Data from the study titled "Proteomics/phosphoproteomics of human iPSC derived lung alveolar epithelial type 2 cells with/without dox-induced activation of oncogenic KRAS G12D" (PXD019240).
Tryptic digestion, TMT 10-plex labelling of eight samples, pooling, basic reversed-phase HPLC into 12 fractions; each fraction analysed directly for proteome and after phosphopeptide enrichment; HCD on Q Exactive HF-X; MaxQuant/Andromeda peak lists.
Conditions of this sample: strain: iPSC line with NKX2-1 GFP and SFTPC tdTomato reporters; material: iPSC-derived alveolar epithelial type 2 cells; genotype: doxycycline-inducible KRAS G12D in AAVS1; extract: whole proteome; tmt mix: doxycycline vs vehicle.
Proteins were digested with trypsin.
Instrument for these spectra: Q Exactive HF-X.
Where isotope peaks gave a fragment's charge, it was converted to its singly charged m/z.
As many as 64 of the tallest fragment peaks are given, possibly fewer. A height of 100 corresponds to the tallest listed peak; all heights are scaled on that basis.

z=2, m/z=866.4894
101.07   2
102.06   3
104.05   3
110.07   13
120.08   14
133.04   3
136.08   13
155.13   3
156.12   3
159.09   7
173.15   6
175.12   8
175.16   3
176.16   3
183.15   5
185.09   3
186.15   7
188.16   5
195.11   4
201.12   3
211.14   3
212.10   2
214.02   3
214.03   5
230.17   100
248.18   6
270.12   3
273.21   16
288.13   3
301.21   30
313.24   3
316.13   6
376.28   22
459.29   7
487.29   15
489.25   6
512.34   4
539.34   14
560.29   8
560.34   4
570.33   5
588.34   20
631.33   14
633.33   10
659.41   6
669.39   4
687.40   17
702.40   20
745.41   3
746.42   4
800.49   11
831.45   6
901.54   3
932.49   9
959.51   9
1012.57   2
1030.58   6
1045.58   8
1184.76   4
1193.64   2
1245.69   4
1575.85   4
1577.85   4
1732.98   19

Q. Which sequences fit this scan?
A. (+229.16)-AWTVLTEYYK(+229.16), confident, 99%

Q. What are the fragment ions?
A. 102.06 imm. E, 136.08 imm. Y, 159.09 imm. W, 201.12 int. TV, 230.17 intact tag, 270.12 int. WT-H2O, 273.21 a1, 288.13 int. WT, 301.21 b1, 376.28 y1, 459.29 a2, 487.29 b2, 539.34 y2, 560.34 a3, 570.33 b3-H2O, 588.34 b3, 659.41 a4, 669.39 b4-H2O, 687.40 b4, 702.40 y3, 800.49 b5, 831.45 y4, 901.54 b6, 932.49 y5, 1012.57 b7-H2O, 1030.58 b7, 1045.58 y6, 1193.64 b8, 1245.69 y8

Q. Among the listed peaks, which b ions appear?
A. b1, b2, b3, b4, b5, b6, b7 and b8.

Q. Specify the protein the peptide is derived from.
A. Bifunctional 3'-phosphoadenosine 5'-phosphosulfate synthase 1 (PAPSS1, O43252), residues 610 to 619.